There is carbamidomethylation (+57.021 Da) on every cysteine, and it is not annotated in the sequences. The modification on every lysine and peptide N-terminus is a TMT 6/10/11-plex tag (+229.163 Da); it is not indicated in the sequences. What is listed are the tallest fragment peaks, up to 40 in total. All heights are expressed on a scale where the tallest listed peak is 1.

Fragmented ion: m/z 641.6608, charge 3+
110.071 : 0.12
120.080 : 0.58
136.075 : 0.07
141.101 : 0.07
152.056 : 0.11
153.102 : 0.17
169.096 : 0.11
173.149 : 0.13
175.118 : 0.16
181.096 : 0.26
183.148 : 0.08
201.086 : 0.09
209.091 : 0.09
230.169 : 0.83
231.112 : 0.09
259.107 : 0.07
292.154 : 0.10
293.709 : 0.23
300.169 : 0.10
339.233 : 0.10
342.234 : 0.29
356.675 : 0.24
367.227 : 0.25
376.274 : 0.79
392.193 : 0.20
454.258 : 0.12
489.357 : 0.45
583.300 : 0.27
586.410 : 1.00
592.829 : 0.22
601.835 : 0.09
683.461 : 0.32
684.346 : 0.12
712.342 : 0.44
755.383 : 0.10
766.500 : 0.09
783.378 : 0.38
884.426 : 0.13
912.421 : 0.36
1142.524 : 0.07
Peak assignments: 376.27 y1 | 489.36 y2 | 586.41 y3 | 293.71 y3 2+ | 683.46 y4 | 342.23 y4 2+ | 367.23 b1 | 454.26 b2 | 583.30 b3 | 292.15 b3 2+ | 712.34 b4 | 356.68 b4 2+ | 783.38 b5 | 392.19 b5 2+ | 912.42 b6 | 766.50 y5-H3PO4 | 1142.52 b8-H3PO4 | 339.23 a1 | 684.35 a4 | 755.38 a5 | 884.43 a6 | 201.09 int EA | 110.07 H immonium | 120.08 F immonium | 230.17 tag ion
Interpretation: HSEEAEFT(+79.97)PPLK
Est. probability: 0.99
Chemical formula: C78[13C]8H134N17[15N]2O28P
Mass error: +0.7 ppm
Intensity explained: 81%
Bond coverage: 10 of 11
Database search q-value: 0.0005
Source protein: DNA-directed RNA polymerase I subunit RPA43 (POLR1F, Q3B726)
Residues: 315-326
Protein's organism: Homo sapiens

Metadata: The sample is from Homo sapiens. Protease for the digest: trypsin. Spectra were acquired on Q Exactive.